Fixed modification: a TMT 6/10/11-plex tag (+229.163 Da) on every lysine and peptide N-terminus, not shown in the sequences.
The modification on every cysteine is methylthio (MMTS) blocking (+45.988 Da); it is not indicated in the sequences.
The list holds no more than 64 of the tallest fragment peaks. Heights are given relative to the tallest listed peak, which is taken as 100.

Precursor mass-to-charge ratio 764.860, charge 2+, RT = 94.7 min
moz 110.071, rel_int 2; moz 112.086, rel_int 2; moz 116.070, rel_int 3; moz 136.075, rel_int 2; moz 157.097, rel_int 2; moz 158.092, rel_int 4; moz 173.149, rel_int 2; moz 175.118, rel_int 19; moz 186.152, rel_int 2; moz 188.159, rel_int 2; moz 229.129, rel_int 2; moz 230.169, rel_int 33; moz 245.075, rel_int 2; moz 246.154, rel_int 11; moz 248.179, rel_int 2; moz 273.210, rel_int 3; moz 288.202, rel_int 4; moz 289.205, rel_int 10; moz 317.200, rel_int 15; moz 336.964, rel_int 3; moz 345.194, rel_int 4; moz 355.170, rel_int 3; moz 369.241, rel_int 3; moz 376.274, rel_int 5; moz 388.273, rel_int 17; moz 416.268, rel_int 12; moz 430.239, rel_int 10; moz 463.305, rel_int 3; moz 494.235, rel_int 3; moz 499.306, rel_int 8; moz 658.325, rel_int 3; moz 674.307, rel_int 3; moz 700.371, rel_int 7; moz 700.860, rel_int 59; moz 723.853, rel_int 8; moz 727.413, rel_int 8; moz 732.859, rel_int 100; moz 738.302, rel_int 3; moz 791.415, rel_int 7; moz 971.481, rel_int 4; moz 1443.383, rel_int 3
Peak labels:
m/z 175.118: y1 +R
m/z 246.154: y2 +A
m/z 494.235: y4 +M(ox)T
m/z 738.302: y6 +ED
m/z 317.200: b1 +S
m/z 416.268: b2 +V
m/z 791.415: b5 +M(ox)ID
m/z 158.092: y1-NH3
m/z 229.129: y2-NH3
m/z 430.239: y4-CH4SO
m/z 674.307: y6-CH4SO
m/z 499.306: b3-CH4SO
m/z 727.413: b5-CH4SO
m/z 971.481: b7-CH4SO
m/z 289.205: a1
m/z 388.273: a2
m/z 732.859: precursor-CH4SO(2+)
m/z 112.086: imm. R-NH3
m/z 230.169: tag ion
Leading candidate: SVM(ox)IDEDM(ox)TAR, 99%
PTMs: oxidation on M3 and oxidation on M8; Formula: C58[13C]4H106N15[15N]O24S2; Monoisotopic mass: 1527.7112 Da; Order not fixed by the main ion series: M3-D5, E6-D7, M8-T9

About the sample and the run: The study's record names Mus musculus and Rattus norvegicus. Enzyme used for proteolysis: trypsin. The instrument in this experiment was Q Exactive HF.